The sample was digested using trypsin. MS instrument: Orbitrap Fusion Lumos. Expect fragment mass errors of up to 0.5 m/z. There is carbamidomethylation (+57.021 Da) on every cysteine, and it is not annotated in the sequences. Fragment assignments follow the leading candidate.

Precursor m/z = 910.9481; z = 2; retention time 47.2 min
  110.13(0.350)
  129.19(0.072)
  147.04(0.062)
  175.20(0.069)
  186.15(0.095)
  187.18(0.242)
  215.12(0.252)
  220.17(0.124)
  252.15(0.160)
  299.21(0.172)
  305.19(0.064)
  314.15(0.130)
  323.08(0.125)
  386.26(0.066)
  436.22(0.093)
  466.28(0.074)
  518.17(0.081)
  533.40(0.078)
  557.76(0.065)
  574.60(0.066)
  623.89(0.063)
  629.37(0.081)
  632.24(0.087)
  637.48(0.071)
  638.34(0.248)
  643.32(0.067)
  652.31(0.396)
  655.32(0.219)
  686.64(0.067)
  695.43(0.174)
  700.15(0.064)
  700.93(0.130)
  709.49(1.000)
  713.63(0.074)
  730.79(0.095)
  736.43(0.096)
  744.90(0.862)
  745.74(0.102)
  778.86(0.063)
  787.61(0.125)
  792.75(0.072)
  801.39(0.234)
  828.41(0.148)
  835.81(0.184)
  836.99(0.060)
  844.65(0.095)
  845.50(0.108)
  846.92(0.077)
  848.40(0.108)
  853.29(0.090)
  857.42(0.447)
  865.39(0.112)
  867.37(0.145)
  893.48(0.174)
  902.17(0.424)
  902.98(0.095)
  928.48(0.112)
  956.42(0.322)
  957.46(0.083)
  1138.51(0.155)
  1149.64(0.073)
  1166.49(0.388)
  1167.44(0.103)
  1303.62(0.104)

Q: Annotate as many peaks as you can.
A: y2 = 220.17, y5 = 518.17, y6 = 655.32, y8 = 865.39, y11²⁺ = 632.24, b2 = 215.12, b3 = 314.15, b7 = 828.41, b8 = 956.42, b10 = 1166.49, b11 = 1303.62, b11²⁺ = 652.31, b12²⁺ = 709.49, b13²⁺ = 744.90, b14²⁺ = 801.39, y4-H2O = 386.26, y6-NH3 = 638.34, y8-NH3 = 848.40, a2 = 187.18, a8 = 928.48, precursor-H2O²⁺ = 902.17, imm(H) = 110.13, b8+i = 957.46, b10+i = 1167.44

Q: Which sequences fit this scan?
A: DVVEDNRQPLHNALSN (confident, 99%)

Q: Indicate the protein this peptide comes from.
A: Putative major capsid protein (SPN3US_0075, G5DEG8), residues 196 to 211.